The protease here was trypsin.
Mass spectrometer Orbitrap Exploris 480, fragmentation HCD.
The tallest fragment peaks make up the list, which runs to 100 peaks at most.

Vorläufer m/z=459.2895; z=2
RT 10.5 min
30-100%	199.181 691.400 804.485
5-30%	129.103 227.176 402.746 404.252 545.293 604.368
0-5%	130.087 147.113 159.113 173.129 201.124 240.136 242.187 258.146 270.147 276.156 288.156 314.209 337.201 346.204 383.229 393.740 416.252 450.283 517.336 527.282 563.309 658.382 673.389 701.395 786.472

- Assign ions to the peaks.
  y1 +K 147.113 | y2 +E 276.156 | y3 +K 404.252 | y4 +L 517.336 | y5 +S 604.368 | y6 +S 691.400 | y6 2+ 346.204 | y7 +L 804.485 | y7 2+ 402.746 | b2 +IL 227.176 | b3 +S 314.209 | y1-H2O 129.103 | y1-NH3 130.087 | y2-H2O 258.146 | y6-H2O 673.389 | y6-H2O 2+ 337.201 | y7-H2O 786.472 | y7-H2O 2+ 393.740 | b4-H2O 383.229 | a2 199.181 | precursor-H2O 2+ 450.283 | internal-LS-CO 173.129 | internal-LS 201.124 | internal-LK 242.187 | internal-LSS-H2O 270.147 | internal-LSS 288.156 | internal-SSLK 416.252

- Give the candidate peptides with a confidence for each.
  ILSSLKEK (prob. 99%)

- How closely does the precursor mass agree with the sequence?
  Error +5.6 ppm vs. calculated m/z 459.2869.

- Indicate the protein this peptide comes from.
  Cell division protein SepF (MMP1643, Q6LWR4, Methanococcus maripaludis), residues 83 to 90.